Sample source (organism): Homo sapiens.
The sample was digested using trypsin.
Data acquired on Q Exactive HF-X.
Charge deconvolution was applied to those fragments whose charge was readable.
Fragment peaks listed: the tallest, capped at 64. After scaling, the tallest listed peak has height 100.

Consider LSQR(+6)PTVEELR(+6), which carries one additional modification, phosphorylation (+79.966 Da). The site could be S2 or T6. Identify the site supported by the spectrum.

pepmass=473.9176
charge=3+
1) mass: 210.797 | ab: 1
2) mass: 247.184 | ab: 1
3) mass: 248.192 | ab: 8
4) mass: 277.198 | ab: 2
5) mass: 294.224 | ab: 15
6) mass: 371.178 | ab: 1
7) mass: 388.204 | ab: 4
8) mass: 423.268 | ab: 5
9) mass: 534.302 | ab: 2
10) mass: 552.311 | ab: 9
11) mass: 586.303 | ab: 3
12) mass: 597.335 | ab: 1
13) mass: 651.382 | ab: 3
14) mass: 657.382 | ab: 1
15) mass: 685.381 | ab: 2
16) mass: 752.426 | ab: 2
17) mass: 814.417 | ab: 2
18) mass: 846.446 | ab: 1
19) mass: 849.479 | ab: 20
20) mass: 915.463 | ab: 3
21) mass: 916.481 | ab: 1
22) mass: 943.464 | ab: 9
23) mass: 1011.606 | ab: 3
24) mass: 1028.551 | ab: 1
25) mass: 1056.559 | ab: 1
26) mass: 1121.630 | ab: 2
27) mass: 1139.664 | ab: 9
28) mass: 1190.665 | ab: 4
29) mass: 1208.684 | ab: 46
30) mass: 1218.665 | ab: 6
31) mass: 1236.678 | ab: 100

Looking at y7+ at 849.479, y8+ at 1011.606 and y9+ at 1139.664, the match is with S2, not with T6. The modification sits at S2, so the peptide is LS(ph)QR(+6)PTVEELR(+6).

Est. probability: 99%
Interpreted peaks: {"y2+": 294.224, "y3+": 423.268, "y4+": 552.311, "y5+": 651.382, "y6+": 752.426, "y7+": 849.479, "y8+": 1011.606, "y9+": 1139.664, "y2-NH3+": 277.198, "y4-H2O+": 534.302, "y10-H3PO4+": 1208.684, "b9-H3PO4+": 1028.551}